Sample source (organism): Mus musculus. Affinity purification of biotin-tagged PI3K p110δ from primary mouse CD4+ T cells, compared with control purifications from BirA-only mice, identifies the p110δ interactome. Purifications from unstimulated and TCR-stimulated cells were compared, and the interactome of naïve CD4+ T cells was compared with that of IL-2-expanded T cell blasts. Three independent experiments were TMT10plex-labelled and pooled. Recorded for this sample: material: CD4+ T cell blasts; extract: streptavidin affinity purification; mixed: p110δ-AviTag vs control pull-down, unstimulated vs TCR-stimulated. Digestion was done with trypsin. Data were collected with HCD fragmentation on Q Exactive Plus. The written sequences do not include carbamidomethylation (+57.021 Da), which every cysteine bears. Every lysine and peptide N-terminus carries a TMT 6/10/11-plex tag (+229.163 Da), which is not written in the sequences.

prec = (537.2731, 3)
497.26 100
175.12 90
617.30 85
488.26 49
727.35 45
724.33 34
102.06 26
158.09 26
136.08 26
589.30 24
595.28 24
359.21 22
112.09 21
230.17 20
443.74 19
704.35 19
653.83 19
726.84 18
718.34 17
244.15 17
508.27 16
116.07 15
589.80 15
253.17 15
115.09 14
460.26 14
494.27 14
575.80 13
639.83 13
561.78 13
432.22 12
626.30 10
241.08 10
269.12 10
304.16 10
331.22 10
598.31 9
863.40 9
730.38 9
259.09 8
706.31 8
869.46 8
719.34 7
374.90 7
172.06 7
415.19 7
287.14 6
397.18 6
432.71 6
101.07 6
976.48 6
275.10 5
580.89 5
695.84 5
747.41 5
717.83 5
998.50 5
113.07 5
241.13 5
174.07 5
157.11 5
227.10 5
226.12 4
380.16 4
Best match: EEELREYQER [highly likely, 90%]
Chemical formula: C65[13C]4H109N18[15N]O25
Calculated monoisotopic mass: 1608.7947 Da
Mass error: +1.7 ppm
Explained intensity: 73%
Bond coverage: 9 of 9
Measured neutral mass: 1608.797 Da
Assignments:
175.12	y1 +R
304.16	y2 +E
432.22	y3 +Q
595.28	y4 +Y
724.33	y5 +E
497.26	y7^2 +LR
561.78	y8^2 +E
626.30	y9^2 +E
359.21	b1 +E
488.26	b2 +E
617.30	b3 +E
730.38	b4 +L
443.74	b5^2 +R
508.27	b6^2 +E
589.80	b7^2 +Y
653.83	b8^2 +Q
718.34	b9^2 +E
157.11	y1-18
158.09	y1-17
287.14	y2-17
415.19	y3-17
706.31	y5-18
863.40	y6-17
976.48	y7-17
869.46	b5-17
998.50	b6-17
331.22	a1
460.26	a2
589.30	a3
241.08	internal EE-18
259.09	internal EE
101.07	Q immonium
102.06	E immonium
112.09	R-17 immonium
136.08	Y immonium
230.17	tag ion